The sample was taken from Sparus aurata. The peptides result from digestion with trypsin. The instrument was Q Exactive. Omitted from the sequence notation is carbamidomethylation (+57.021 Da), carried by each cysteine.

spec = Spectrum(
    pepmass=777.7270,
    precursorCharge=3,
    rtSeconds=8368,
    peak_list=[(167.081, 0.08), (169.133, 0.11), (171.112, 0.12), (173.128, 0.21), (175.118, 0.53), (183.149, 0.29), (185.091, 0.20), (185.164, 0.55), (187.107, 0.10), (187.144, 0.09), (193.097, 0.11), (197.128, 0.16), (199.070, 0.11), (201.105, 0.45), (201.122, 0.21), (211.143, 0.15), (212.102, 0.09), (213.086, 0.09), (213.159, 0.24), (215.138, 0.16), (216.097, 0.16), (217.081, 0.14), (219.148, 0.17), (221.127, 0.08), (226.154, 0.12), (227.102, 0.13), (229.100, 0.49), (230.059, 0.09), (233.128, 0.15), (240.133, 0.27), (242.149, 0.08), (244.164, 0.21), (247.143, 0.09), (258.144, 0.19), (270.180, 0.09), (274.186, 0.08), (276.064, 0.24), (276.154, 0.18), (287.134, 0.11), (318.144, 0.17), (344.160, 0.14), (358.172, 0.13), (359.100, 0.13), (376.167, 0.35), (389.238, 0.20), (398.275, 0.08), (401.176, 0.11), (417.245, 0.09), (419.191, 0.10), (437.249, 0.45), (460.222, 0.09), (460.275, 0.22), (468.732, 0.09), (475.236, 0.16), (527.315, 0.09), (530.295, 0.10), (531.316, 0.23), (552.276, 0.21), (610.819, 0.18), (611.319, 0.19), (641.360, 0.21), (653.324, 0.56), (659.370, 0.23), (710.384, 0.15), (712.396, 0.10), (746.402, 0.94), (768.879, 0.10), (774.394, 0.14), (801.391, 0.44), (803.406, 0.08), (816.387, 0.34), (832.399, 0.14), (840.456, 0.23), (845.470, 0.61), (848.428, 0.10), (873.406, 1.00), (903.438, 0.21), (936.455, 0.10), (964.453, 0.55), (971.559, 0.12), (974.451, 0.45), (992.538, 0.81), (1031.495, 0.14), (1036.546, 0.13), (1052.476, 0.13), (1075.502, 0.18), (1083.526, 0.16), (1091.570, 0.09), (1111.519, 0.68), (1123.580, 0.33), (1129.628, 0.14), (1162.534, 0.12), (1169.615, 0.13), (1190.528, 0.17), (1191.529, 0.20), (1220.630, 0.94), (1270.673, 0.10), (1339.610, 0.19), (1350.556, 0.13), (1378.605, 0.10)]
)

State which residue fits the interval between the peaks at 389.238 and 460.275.
The gap amounts to 71.037; the matching residue is alanine (A) at residue mass 71.037.

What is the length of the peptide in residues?
Residues: 20.

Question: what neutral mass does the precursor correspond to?
Mass (neutral) 2330.159 Da, computed as (m/z − 1.00728) × 3.

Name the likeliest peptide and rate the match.
1. KLGVENCYFPMFVSQAALEK	high, 90%

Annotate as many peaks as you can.
y2	276.154
y3	389.238
y4	460.275
y5	531.316
y6	659.370
y7	746.402
y8	845.470
y9	992.538
y10	1123.580
y11	1220.630
y11++	610.819
b4	398.275
b5	527.315
b6	641.360
b7	801.391
b8	964.453
b9	1111.519
b11	1339.610
y2-H2O	258.144
a8	936.455
a9	1083.526
internal LGV	270.180
internal SQA	287.134
internal SQAA	358.172
internal FPM	376.167
internal PMFV	475.236
y11++ 13C	611.319

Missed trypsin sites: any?
The peptide has 1, after K1.

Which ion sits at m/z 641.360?
m/z 641.360 is identified as b6, representing the first 6 residues (KLGVEN), charge 1+.

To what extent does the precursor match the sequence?
Against the calculated m/z of 777.7219, the error is +6.5 ppm.